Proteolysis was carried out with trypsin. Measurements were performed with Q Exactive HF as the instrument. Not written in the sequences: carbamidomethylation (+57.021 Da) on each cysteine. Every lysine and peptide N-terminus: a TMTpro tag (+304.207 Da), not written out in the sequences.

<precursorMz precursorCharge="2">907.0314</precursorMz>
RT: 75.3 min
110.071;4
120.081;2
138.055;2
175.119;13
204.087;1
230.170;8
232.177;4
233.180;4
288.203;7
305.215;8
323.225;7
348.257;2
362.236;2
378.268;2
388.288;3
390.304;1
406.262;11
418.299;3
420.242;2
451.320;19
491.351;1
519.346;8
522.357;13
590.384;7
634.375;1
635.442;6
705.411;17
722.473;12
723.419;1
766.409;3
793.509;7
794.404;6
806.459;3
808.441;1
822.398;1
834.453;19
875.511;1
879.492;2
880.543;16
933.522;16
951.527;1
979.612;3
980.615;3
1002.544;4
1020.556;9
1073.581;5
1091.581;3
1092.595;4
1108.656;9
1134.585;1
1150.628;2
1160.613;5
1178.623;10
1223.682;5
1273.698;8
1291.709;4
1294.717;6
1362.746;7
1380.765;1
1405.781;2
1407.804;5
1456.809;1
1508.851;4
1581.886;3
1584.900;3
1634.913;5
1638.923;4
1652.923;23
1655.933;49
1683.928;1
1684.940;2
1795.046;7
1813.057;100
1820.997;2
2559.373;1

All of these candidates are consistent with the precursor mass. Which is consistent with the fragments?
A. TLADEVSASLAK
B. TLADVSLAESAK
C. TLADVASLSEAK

A fits best. Number of matched b and y ions: 22 for A, 12 for B and 13 for C.

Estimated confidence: 99%
Ions assigned:
305.215  tag ion
378.268  a1
406.262  b1
451.320  y1
491.351  a2
519.346  b2
522.357  y2
590.384  b3
635.442  y3
705.411  b4
722.473  y4
793.509  y5
806.459  a5
834.453  b5
880.543  y6
933.522  b6
979.612  y7
980.615  y7 13C
1002.544  b7-H2O
1020.556  b7
1073.581  b8-H2O
1091.581  b8
1108.656  y8
1150.628  a9
1160.613  b9-H2O
1178.623  b9
1223.682  y9
1273.698  b10-H2O
1291.709  b10
1294.717  y10
1362.746  b11
1407.804  y11
1813.057  parent